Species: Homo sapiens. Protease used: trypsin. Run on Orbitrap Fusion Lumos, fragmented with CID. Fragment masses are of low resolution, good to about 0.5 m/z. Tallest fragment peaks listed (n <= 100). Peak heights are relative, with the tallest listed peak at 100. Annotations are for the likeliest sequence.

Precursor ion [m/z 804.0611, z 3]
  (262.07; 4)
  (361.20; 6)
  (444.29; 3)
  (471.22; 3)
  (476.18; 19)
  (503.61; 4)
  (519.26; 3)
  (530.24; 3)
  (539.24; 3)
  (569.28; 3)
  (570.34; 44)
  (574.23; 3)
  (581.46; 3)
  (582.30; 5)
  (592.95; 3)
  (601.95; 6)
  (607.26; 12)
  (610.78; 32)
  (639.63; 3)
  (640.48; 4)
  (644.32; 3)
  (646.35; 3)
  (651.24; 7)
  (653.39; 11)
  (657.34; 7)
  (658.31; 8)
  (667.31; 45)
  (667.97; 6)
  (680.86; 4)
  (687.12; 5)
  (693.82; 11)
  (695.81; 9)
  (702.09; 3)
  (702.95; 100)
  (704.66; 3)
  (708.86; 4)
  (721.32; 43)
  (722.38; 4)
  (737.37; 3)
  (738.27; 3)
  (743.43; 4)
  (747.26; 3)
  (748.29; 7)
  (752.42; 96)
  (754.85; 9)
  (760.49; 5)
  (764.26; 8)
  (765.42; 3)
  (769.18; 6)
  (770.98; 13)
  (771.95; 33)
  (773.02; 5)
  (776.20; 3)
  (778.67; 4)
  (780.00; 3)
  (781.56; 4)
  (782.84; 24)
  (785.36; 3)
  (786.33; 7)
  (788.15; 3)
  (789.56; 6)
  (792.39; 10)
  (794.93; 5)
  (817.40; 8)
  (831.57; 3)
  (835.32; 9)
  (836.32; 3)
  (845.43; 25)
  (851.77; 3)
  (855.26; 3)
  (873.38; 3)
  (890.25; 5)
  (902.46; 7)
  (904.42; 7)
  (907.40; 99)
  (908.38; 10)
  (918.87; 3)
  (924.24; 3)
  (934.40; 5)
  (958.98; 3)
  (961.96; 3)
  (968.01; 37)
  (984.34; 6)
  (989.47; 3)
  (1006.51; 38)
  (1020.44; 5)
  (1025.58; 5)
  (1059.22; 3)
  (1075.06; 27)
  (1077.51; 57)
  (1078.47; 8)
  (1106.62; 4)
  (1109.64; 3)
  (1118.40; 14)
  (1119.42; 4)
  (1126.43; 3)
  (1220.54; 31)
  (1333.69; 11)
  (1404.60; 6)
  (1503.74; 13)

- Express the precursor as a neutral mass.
  The value is 2409.161 Da, the product of (m/z − 1.00728) and 3.

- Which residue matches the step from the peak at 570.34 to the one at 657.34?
  Spacing 87.00 -> serine (S), residue mass 87.03.

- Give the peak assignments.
  262.07  y(2) +SR
361.20  y(3) +V
476.18  y(4) +D
607.26  y(5) +M
721.32  y(6) +N
907.40  y(7) +W
1006.51  y(8) +V
1077.51  y(9) +A
471.22  b(2) +(+229.16)-QL
570.34  b(3) +V
657.34  b(4) +S
817.40  b(5) +C(+57.02)
904.42  b(6) +S
1106.62  b(8) +SD
1220.54  b(10) +GG
610.78  b(10)^2+
1333.69  b(11) +I
667.31  b(11)^2+
1404.60  b(12) +A
702.95  b(12)^2+
1503.74  b(13) +V
752.42  b(13)^2+
845.43  b(14)^2+ +W
902.46  b(15)^2+ +N
968.01  b(16)^2+ +M
1025.58  b(17)^2+ +D
1075.06  b(18)^2+ +V
1118.40  b(19)^2+ +S
989.47  y(8)-17
693.82  b(12)-18^2+
722.38  y(6) M+1
908.38  y(7) M+1
1078.47  y(9) M+1

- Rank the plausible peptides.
  (+229.16)-QLVSC(+57.02)SSDGGIAVWNMDVSR
Assignment confidence: very strong, 99%

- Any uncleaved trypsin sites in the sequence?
  None were missed.

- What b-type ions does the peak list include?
  b2, b3, b4, b5, b6, b8, b10, b11, b12, b13, b14, b15, b16, b17, b18 and b19.